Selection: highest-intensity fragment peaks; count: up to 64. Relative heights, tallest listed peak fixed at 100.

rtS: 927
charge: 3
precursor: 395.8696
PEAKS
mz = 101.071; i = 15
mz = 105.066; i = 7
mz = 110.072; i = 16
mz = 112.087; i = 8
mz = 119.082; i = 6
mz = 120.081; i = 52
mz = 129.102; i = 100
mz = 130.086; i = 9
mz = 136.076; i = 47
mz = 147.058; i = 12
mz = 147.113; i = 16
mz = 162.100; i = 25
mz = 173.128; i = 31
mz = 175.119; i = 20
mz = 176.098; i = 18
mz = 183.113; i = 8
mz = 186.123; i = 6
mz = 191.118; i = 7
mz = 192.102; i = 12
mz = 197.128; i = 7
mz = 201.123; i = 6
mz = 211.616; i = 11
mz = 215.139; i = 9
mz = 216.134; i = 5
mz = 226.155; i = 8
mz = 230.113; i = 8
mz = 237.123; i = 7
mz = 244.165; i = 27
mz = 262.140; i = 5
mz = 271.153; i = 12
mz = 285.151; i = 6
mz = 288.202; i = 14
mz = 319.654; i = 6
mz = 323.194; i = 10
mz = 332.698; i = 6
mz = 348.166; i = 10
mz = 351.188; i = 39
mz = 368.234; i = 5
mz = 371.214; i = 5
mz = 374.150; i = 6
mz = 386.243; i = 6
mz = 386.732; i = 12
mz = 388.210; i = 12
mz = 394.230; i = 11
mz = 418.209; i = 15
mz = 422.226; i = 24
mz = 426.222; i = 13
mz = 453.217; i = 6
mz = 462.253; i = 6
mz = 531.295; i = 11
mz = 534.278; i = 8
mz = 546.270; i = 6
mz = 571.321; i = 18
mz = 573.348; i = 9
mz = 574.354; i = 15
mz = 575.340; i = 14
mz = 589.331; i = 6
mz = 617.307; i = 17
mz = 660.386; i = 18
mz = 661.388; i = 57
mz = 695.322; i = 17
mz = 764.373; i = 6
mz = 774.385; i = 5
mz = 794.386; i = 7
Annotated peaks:
  101.07 Imm-Q
  110.07 Imm-H
  112.09 Imm-R-NH3
  120.08 Imm-F
  129.10 y1-H2O
  130.09 y1-NH3
  147.11 y1
  176.10 b3^2
  211.62 b4^2
  226.16 y2-H2O
  244.17 y2
  285.15 b5^2
  323.19 a3
  351.19 b3
  374.15 internal AQC(+71.04)
  394.23 a4
  418.21 y3
  422.23 b4
  546.27 y4
  617.31 y5
  764.37 y6
Peptide call: RGHAFAQC(+71.04)PK (confidence 0.75)
Observed mass: 1184.587 Da

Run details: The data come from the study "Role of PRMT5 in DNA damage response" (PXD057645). The material is from Homo sapiens. The peptides come from proteins digested with trypsin. Data were collected with HCD fragmentation on Orbitrap Exploris 240.